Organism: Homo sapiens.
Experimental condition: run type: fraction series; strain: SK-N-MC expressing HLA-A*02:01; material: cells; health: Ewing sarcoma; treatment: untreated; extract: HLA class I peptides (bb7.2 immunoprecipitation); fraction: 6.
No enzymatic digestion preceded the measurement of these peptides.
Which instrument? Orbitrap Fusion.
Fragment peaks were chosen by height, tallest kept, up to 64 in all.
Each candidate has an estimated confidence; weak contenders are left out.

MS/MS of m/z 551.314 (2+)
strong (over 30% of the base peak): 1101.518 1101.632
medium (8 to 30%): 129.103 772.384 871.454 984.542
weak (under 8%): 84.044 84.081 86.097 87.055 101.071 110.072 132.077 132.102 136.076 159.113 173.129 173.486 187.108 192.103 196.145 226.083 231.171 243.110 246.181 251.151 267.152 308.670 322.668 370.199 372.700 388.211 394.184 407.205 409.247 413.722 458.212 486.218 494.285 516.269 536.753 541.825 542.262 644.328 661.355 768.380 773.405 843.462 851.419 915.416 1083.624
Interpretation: HLHQQQVLV (0.99)
Mods: none | Molecular formula: C49H80N16O13 | Share of listed intensity explained: 33% | Bond coverage: 7 of 8 | Organism: Homo sapiens | Precursor neutral mass: 1100.613 Da | Residues the ladder does not order: H1-L2
Assigned peaks: 84.044 = imm(Q-17), 86.097 = imm(L/I), 101.071 = imm(Q), 110.072 = imm(H), 231.171 = y2, 251.151 = b2, 322.668 = b5^2, 370.199 = b3-18, 388.211 = b3, 394.184 = internal HQQ, 516.269 = b4, 644.328 = b5, 772.384 = b6, 843.462 = a7, 871.454 = b7, 984.542 = b8